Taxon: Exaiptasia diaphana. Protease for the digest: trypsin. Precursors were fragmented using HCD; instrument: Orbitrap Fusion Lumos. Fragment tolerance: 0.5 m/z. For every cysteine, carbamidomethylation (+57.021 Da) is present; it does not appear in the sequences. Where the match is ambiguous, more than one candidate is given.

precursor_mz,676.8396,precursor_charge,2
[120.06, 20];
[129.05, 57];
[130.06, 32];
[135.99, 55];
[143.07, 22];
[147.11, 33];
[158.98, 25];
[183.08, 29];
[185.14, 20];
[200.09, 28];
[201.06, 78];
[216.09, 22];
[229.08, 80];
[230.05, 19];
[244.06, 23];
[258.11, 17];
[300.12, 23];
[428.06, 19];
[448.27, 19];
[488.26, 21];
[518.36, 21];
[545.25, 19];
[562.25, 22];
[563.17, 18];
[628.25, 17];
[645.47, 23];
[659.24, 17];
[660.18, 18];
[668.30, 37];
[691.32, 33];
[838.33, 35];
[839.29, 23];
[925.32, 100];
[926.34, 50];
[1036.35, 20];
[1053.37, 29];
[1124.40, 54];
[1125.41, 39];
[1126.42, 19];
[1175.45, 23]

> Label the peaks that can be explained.
y_1 +K 147.11
y_4 +SLT 448.27
y_5 +N 562.25
y_6 +E 691.32
y_7 +F 838.33
y_8 +S 925.32
y_9 +Q 1053.37
y_10 +A 1124.40
b_2 +VE 229.08
b_3 +A 300.12
b_4 +Q 428.06
y_1-H2O 129.05
y_5-NH3 545.25
y_9-NH3 1036.35
y_9-H2O++ 518.36
a_2 201.06
F immonium 120.06
y_7 isotope 839.29
y_8 isotope 926.34
y_10 isotope 1125.41

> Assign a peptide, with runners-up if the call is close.
#1 VEAQSFENSLTK [99%]

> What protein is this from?
Dystonin-like (A0A913WYD5), residues 4071 to 4082.

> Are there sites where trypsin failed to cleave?
None were missed.

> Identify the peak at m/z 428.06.
m/z: 428.06 | Ion: b_4 | Description: the first 4 residues (VEAQ), charge 1+

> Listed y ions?
y1, y4, y5, y6, y7, y8, y9 and y10.